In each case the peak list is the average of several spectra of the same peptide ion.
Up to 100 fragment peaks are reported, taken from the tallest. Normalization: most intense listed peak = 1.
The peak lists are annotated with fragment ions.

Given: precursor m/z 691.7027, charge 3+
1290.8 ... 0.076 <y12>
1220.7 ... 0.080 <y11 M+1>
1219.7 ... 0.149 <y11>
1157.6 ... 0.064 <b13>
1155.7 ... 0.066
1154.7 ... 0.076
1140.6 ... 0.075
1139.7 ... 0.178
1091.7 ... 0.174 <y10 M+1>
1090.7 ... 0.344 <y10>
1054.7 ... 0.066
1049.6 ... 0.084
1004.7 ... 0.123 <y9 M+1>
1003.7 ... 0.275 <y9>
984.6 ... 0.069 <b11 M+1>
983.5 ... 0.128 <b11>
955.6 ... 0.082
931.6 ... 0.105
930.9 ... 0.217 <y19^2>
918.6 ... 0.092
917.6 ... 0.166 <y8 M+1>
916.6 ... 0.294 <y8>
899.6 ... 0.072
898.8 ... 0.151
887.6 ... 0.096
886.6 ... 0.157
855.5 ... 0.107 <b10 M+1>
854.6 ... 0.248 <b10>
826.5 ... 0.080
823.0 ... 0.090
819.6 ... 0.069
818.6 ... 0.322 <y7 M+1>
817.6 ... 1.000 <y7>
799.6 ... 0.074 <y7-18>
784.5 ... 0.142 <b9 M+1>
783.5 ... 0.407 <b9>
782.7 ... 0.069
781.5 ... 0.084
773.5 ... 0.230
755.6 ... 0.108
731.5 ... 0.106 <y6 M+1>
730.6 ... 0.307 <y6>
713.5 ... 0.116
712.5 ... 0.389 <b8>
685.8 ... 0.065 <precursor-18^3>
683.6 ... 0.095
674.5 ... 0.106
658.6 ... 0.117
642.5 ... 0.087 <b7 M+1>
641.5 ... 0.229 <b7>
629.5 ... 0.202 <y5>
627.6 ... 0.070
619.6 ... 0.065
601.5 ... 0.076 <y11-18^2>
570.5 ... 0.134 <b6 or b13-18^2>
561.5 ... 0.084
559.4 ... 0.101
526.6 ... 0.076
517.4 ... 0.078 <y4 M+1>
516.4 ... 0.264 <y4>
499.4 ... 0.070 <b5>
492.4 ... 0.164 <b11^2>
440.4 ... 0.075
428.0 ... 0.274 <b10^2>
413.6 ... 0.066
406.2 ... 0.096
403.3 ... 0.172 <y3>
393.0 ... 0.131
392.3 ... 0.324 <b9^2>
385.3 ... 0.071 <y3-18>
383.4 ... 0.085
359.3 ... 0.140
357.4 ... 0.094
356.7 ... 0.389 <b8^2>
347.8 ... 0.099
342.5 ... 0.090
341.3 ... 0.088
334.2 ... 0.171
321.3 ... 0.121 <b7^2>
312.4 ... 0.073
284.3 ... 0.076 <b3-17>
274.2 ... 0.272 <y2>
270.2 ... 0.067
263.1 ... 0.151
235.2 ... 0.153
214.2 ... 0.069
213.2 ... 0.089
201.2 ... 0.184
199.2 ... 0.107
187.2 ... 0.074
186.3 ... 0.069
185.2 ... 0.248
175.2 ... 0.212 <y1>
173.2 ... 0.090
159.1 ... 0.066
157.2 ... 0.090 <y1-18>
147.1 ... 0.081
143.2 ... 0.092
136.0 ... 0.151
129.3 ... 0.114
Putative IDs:
1. GRSPTAAAAAESSVSTLLEVR (firm, 99%)
Calculated monoisotopic mass: 2072.0862 Da
Cleavages seen: 16 of 20

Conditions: Source organism: Zea mays. Fragmentation: HCD. Expect fragment mass errors of up to 0.5 m/z.